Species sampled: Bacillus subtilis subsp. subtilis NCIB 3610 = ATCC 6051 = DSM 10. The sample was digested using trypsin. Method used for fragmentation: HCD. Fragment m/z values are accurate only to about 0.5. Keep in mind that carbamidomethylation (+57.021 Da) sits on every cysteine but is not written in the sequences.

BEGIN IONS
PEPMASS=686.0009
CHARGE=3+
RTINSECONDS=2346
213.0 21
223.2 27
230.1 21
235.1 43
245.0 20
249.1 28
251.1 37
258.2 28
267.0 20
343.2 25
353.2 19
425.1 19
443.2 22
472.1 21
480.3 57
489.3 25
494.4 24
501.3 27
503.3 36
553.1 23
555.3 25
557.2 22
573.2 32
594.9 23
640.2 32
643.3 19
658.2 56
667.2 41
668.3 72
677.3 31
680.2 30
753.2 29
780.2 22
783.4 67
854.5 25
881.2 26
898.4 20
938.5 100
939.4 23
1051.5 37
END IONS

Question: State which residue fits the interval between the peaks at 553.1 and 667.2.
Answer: The spacing of 114.1 matches asparagine (N), whose residue mass is 114.0.

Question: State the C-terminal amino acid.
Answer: Residue: arginine (R).

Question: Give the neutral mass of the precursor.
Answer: Computed: 2054.981 Da. Method: (m/z − 1.00728) × 3.

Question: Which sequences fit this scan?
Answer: EDFEHLPHLGTLNQSYR
How sure: 99%

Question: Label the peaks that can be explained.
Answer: 425.1 = y3, 213.0 = y3²⁺, 553.1 = y4, 667.2 = y5, 938.5 = y8, 1051.5 = y9, 594.9 = y10²⁺, 245.0 = b2, 658.2 = b5, 503.3 = b8²⁺, 640.2 = b5-H2O, 494.4 = b8-H2O²⁺, 643.3 = y11²⁺ or y16³⁺, 680.2 = precursor-H2O³⁺, 939.4 = y8 iso1

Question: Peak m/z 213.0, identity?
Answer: The m/z 213.0 peak is y3²⁺, meaning the last 3 residues (SYR), charge 2+.